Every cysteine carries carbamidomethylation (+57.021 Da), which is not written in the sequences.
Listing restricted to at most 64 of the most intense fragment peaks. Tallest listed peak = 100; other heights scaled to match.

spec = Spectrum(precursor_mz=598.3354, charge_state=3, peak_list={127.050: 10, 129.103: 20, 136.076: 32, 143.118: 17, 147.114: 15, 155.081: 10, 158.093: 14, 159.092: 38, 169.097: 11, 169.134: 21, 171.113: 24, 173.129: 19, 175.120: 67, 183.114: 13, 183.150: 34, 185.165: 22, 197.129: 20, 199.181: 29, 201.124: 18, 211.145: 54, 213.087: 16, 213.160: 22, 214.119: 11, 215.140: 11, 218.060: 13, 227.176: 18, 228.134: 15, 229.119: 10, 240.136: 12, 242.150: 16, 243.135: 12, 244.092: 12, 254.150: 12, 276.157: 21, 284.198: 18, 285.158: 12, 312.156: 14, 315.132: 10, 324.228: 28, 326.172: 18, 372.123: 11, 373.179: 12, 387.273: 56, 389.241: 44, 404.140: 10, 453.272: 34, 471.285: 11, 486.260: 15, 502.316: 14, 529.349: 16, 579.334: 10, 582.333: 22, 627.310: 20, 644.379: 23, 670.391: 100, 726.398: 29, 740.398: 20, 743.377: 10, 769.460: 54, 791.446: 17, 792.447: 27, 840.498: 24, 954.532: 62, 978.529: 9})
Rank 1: AAQDAGLLVNAVAPDVIR
Match probability: 90%
Other contenders: none in contention
Modifications: none
Cleavages seen: 8 of 17
Protein's organism: Streptomyces rimosus
Neutral mass: 1791.984 Da
Explained peaks: 158.093 is y1-NH3, 175.120 is y1, 242.150 is internal-AGL, 244.092 is internal-DAG, 284.198 is internal-GLL, 285.158 is internal-VNA, 312.156 is internal-PDV, 315.132 is internal-AQD, 387.273 is y3, 582.333 is y5-NH3, 627.310 is b7, 670.391 is y6, 740.398 is b8, 769.460 is y7, 840.498 is y8, 954.532 is y9

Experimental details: Source species: Streptomyces rimosus subsp. rimosus. Recorded for this sample: material: cells. Proteolysis: trypsin. Run on Q Exactive HF. Where isotope peaks gave a fragment's charge, it was converted to its singly charged m/z.